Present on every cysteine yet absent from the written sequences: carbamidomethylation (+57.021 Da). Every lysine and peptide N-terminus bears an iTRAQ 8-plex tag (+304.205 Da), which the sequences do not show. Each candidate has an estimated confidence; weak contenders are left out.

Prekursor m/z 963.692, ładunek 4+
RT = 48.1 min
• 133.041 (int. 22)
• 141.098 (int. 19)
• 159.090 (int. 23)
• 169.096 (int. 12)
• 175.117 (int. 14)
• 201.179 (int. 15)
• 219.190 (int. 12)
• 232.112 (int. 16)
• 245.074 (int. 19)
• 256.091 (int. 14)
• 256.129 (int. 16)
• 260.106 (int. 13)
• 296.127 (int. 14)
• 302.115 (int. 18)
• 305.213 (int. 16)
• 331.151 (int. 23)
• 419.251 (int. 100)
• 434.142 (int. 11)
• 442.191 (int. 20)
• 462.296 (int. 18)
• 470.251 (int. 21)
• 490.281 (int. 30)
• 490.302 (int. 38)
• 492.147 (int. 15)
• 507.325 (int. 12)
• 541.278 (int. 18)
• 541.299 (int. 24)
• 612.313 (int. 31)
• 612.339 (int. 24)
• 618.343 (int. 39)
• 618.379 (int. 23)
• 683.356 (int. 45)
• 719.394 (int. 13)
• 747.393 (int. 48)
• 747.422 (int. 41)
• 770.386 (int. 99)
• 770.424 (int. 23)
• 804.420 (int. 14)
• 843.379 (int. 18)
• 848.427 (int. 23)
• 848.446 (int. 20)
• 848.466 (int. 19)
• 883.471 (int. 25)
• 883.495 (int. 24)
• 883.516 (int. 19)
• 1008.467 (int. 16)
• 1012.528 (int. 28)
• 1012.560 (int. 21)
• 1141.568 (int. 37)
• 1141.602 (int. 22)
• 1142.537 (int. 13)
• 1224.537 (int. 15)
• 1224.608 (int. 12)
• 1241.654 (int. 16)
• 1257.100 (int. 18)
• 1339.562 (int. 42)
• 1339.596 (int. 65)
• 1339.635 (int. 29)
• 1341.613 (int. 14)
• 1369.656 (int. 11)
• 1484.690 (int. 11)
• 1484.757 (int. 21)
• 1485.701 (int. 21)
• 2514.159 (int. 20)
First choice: NAQETCSEDPASGECVAAWDEVEELSAAASHAR (99%)
Mods: only the fixed ones; Elemental formula: C150[13C]7H243N46[15N]O62S2; Explained intensity: 54%; Backbone bonds with an ion: 19 of 32; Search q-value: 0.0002; Precursor neutral mass: 3850.739 Da; Residues whose order the peaks leave open: S7-E8, P10-W19, E21-V22, S30-A32
Peak assignments: y1 (175.117) | y4 (470.251) | y5 (541.278) | y6 (612.313) | y7 (683.356) | y8 (770.386) | y9 (883.471) | y10 (1012.528) | y11 (1141.568) | y13 (1369.656) | y14 (1484.690) | b1 (419.251) | b2 (490.302) | b3 (618.343) | b4 (747.393) | b5 (848.446) | b6 (1008.467) | b8 (1224.537) | b9 (1339.562) | a2 (462.296) | a4 (719.394) | internal PA (169.096) | internal CV-CO (232.112) | internal ED (245.074) | internal PAS (256.129) | internal CV (260.106) | internal PASGE (442.191) | imm C(cam) (133.041) | imm W (159.090) | tag ion (305.213)

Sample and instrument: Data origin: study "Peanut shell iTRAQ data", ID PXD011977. Sampled organism(s): Arachis hypogaea. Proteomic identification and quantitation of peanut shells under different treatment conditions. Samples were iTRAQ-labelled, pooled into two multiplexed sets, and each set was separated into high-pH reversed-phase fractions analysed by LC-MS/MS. Sample conditions: run type: fraction series; material: shell; extract: high-pH reversed-phase peptide fraction; itraq channels: mixed treatment conditions. Protein cleavage by trypsin. Mass spectrometer: TripleTOF 5600.